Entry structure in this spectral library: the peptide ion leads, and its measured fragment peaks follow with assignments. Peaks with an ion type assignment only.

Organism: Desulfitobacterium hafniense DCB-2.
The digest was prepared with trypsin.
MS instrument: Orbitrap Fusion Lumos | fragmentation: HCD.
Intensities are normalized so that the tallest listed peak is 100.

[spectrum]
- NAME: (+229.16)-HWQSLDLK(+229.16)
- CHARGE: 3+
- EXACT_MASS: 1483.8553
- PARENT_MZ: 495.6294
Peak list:
996.518: 4 "b6"
915.543: 3 "y6-NH3"
804.509: 24 "y5"
786.499: 3 "y5-H2O"
768.405: 9 "b4"
750.394: 7 "b4-H2O"
740.410: 3 "a4"
717.477: 15 "y4"
681.373: 13 "b3"
653.378: 3 "a3"
604.392: 68 "y3"
586.381: 4 "y3-H2O"
553.313: 34 "b2"
525.318: 10 "a2"
490.250: 3 "b6-NH3++"
489.364: 65 "y2"
384.707: 15 "b4++"
376.279: 54 "y1"
375.701: 23 "b4-H2O++"
367.232: 100 "b1"
341.190: 25 "b3++"
339.237: 19 "a1"
332.185: 2 "b3-H2O++"
316.153: 3 "SLD internal"
315.148: 3 "WQ internal"
277.160: 12 "b2++"
230.172: 42 "intact tag"
229.120: 2 "LD internal"
216.100: 2 "QS internal"
201.125: 8 "SL internal"
198.089: 4 "QS-H2O internal"
184.120: 2 "b1++"
173.130: 9 "SL-CO internal"
159.093: 55 "immonium W"
101.072: 7 "immonium Q"
P(correct): 99%

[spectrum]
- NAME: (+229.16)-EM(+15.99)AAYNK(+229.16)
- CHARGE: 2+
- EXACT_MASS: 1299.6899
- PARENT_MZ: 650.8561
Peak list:
878.499: 17 "y6-CH4SO"
861.437: 7 "b6-CH4SO"
795.462: 15 "y5"
747.393: 11 "b5-CH4SO"
724.425: 14 "y4"
653.387: 16 "y3"
648.327: 3 "b4"
618.857: 100 "precursor-CH4SO++"
584.328: 22 "b4-CH4SO"
577.290: 3 "b3"
549.295: 2 "a3"
513.291: 17 "b3-CH4SO"
506.252: 4 "b2"
490.322: 16 "y2"
473.296: 3 "y2-NH3"
442.253: 11 "b2-CH4SO"
376.278: 13 "y1"
359.215: 24 "b1"
331.220: 30 "a1"
230.171: 58 "intact tag"
136.076: 2 "immonium Y"
P(correct): 99%

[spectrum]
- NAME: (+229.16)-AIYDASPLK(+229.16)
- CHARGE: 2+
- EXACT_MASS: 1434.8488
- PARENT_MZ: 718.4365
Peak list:
1022.576: 6 "y7"
860.518: 6 "y6 iso1"
859.514: 6 "y6"
850.456: 13 "b6"
763.423: 11 "b5"
744.487: 13 "y5"
692.386: 37 "b4"
673.449: 11 "y4"
586.417: 35 "y3"
577.358: 6 "b3"
489.365: 5 "y2"
414.294: 22 "b2"
386.299: 12 "a2"
376.278: 48 "y1"
301.209: 49 "b1"
273.214: 21 "a1"
230.171: 100 "intact tag"
136.076: 19 "immonium Y"
P(correct): 99%